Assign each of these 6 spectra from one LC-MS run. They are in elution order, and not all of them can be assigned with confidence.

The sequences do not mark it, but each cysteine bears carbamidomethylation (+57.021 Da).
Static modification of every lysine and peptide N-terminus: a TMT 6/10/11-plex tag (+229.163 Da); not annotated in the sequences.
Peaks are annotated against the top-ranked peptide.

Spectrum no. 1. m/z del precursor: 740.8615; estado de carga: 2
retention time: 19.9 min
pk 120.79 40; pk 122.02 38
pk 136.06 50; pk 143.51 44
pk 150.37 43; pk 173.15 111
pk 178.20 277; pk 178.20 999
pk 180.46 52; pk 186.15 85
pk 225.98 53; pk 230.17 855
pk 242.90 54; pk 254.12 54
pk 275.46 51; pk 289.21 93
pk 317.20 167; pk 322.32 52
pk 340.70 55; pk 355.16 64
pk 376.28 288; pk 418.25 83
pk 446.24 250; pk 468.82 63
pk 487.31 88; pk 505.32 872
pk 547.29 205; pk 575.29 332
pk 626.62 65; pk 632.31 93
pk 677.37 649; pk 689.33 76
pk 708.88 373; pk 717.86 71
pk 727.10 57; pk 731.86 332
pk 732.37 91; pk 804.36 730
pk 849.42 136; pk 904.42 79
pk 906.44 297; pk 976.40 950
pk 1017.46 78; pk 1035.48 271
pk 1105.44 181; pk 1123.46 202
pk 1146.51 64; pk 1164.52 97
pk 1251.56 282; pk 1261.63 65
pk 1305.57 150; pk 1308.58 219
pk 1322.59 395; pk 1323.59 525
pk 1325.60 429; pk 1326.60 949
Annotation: 976.40 -> b8, 505.32 -> y2, 230.17 -> tag ion, 804.36 -> b6, 677.37 -> y4, 575.29 -> b3, 731.86 -> p-H2O++, 906.44 -> y7, 376.28 -> y1, 1035.48 -> y8, 446.24 -> b2, 547.29 -> a3, 1105.44 -> b9, 317.20 -> b1, 849.42 -> y6, 1164.52 -> y9, 632.31 -> b4, 289.21 -> a1, 487.31 -> y2-H2O, 418.25 -> a2, 1017.46 -> y8-H2O, 689.33 -> b5, 1146.51 -> y9-H2O
Proposed sequence: SEEGGDGDEK (confidence 0.99)
Matched intensity: 54%; Order not fixed by the main ion series: G7-D8

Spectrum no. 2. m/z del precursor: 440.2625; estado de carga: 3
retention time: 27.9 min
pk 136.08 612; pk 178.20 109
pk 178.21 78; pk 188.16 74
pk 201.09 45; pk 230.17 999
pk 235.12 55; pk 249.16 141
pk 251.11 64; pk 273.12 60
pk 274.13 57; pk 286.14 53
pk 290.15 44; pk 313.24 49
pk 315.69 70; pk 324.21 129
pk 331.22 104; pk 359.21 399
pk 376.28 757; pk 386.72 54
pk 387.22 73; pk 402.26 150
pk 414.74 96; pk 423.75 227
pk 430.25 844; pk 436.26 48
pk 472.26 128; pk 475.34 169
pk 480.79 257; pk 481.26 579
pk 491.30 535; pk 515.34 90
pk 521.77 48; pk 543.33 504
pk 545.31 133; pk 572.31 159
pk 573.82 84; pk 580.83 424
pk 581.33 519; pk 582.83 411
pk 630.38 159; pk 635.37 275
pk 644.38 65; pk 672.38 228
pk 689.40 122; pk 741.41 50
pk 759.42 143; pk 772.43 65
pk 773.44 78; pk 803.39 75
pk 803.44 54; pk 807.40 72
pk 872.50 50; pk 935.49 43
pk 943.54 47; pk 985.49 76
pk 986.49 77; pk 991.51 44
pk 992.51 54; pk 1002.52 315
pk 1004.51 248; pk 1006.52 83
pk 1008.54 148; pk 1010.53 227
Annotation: 230.17 -> tag ion, 430.25 -> b2, 376.28 -> y1, 491.30 -> y2, 543.33 -> b3, 359.21 -> b1, 480.79 -> y6++, 672.38 -> b4, 630.38 -> y3-NH3, 402.26 -> a2, 759.42 -> y4-NH3, 324.21 -> y3++, 472.26 -> b6++, 331.22 -> a1, 414.74 -> b5++, 515.34 -> a3, 315.69 -> y3-NH3++, 644.38 -> a4, 872.50 -> y5-NH3, 436.26 -> y5-H2O++, 943.54 -> y6-NH3
Proposed sequence: EALERDK (confidence 0.99)
Matched intensity: 47%; Order not fixed by the main ion series: none

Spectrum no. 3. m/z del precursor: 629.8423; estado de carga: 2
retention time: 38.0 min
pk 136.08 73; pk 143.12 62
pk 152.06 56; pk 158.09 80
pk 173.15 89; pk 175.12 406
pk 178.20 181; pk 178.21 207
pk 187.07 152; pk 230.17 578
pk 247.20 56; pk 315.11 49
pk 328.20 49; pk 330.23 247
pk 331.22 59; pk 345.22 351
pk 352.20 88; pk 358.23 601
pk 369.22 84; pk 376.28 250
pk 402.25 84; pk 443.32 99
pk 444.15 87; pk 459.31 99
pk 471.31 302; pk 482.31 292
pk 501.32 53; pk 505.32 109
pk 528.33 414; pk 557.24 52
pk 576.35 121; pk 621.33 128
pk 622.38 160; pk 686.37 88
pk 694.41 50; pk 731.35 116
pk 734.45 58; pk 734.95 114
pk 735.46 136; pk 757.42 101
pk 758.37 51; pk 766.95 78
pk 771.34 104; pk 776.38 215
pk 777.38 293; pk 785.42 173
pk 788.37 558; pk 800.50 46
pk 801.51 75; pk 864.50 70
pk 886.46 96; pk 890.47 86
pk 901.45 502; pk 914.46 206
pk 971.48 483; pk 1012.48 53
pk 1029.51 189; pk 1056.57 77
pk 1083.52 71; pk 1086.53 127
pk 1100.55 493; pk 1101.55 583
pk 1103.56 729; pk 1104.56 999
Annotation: 230.17 -> tag ion, 971.48 -> b7, 175.12 -> y1, 345.22 -> y3, 914.46 -> b6, 785.42 -> b5, 621.33 -> p-NH3++, 757.42 -> a5, 886.46 -> a6, 158.09 -> y1-NH3, 331.22 -> b1, 501.32 -> b3, 328.20 -> y3-NH3
Proposed sequence: TLGHM(ox)EGLR (confidence 0.75)

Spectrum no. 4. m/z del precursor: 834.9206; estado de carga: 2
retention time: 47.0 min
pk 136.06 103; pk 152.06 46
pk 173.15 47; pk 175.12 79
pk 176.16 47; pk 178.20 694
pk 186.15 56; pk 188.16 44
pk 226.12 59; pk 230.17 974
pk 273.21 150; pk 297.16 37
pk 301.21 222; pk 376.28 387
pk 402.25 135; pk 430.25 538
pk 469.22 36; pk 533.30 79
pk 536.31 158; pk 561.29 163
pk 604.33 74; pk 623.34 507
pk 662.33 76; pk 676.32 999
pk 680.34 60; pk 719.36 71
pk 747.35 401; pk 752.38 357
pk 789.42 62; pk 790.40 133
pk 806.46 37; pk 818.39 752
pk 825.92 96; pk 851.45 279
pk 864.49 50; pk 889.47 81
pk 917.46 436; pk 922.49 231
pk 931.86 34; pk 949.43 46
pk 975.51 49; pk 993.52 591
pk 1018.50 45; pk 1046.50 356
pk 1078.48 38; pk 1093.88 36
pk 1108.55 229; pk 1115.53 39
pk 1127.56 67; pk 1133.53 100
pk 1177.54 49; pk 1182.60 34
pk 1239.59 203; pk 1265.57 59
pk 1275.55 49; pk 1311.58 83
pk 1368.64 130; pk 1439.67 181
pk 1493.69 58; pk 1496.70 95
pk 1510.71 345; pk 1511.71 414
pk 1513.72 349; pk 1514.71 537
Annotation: 676.32 -> b4, 230.17 -> tag ion, 818.39 -> b6, 993.52 -> y7, 430.25 -> b2, 623.34 -> y3, 917.46 -> b7, 747.35 -> b5, 376.28 -> y1, 752.38 -> y4, 1046.50 -> b8, 851.45 -> y5, 922.49 -> y6, 1108.55 -> y8, 301.21 -> b1, 1239.59 -> y9, 561.29 -> b3, 536.31 -> y2, 273.21 -> a1, 402.25 -> a2, 790.40 -> a6, 1368.64 -> y10, 1133.53 -> b9, 825.92 -> p-H2O++, 889.47 -> a7, 533.30 -> a3, 719.36 -> a5, 975.51 -> y7-H2O, 1275.55 -> b10-H2O, 1018.50 -> a8, 1115.53 -> b9-H2O
Proposed sequence: AEMDAAVESCK (confidence 0.99)
Matched intensity: 69%; Order not fixed by the main ion series: none

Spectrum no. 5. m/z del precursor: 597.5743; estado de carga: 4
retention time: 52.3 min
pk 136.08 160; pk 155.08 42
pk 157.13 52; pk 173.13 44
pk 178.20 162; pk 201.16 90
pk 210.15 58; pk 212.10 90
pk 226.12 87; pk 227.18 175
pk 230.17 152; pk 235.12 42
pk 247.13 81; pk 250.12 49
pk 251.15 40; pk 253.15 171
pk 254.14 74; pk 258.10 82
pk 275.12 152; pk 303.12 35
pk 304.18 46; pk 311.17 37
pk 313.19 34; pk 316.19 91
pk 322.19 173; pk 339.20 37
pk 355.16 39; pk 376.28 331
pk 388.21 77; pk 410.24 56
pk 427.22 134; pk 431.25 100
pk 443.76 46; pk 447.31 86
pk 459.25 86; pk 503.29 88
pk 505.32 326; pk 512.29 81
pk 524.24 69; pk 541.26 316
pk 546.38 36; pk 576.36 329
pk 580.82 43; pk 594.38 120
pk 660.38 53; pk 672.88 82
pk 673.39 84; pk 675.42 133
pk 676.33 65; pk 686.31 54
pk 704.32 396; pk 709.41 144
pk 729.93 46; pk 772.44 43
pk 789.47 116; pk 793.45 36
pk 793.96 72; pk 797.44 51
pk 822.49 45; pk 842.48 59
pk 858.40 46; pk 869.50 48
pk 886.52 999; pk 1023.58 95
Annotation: -
Proposed sequence: none found

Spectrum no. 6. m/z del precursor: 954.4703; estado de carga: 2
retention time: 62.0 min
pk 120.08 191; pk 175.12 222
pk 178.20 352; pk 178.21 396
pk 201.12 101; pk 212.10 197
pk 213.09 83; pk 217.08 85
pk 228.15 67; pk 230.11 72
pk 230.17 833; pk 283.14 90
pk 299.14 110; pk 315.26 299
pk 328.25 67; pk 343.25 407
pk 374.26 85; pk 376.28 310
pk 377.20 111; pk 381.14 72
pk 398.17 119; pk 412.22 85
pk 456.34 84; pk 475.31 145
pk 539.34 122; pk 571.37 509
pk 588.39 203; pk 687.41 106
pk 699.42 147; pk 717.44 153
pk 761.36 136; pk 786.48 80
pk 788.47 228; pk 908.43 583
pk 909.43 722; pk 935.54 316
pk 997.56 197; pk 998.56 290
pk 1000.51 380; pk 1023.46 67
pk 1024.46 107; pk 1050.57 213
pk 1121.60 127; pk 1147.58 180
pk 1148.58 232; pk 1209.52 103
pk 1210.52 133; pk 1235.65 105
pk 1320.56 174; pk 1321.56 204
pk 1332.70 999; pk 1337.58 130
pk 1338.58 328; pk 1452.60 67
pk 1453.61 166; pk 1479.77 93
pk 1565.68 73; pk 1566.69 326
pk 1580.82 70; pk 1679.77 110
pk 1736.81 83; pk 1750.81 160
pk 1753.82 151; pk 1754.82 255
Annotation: 230.17 -> tag ion, 908.43 -> y8, 571.37 -> b3, 343.25 -> b1, 1000.51 -> b7, 315.26 -> a1, 1148.58 -> b8 isotope, 175.12 -> y1, 1321.56 -> y12-NH3 isotope, 120.08 -> imm F, 1147.58 -> b8, 1320.56 -> y12-NH3, 699.42 -> b4, 761.36 -> y7, 1210.52 -> y11 isotope, 1337.58 -> y12, 377.20 -> y3, 1209.52 -> y11, 456.34 -> b2, 1565.68 -> y14, 1023.46 -> y9, 1452.60 -> y13
Proposed sequence: ILDQGEDFPASEMAR (confidence 0.99)
Matched intensity: 39%; Order not fixed by the main ion series: G5-E6, P9-E12, M13-A14

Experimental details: The sample originates from Mus musculus. Conditions of this sample: run type: fraction series; material: liver; genotype: Hlcs floxed; time: 24 h fasted; tmt mix: eGFP-injected control and iCre-injected Hlcs liver knockout; fraction: 19. The protease used was trypsin. Spectra from Orbitrap Fusion Lumos, fragmentation method HCD.